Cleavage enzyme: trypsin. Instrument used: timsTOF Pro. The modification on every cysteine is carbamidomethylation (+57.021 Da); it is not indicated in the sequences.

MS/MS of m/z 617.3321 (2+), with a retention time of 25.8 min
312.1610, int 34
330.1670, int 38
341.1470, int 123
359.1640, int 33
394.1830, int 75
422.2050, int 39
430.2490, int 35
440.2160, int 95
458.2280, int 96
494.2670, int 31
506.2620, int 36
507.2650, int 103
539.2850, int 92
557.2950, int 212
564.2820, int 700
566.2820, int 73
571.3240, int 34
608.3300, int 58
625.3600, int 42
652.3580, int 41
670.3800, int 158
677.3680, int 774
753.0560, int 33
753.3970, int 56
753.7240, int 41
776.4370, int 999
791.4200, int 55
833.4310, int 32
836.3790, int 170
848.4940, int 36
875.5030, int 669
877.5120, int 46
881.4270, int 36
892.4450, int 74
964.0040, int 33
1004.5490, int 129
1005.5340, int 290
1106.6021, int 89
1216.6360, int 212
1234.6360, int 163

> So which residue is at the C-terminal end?
It is lysine (K).

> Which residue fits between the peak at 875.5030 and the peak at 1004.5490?
The step is 129.0460; glutamate (E) has residue mass 129.0426 and matches it.

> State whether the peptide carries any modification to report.
None.

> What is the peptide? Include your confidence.
GATEVVLGLCSK
Conf.: confident

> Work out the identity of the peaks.
507.2650: y4
564.2820: y5
677.3680: y6
776.4370: y7
875.5030: y8
1004.5490: y9
458.2280: b5
557.2950: b6
670.3800: b7
494.2670: y9-NH3++
341.1470: b4-H2O
440.2160: b5-H2O
539.2850: b6-H2O
608.3300: p-H2O++
330.1670: int. TEV

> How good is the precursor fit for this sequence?
From the calculated m/z, 617.3290, an error of +5.0 ppm follows.

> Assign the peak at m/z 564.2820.
Ion: y5. m/z: 564.2820. Corresponds to the last 5 residues (GLCSK), charge 1+.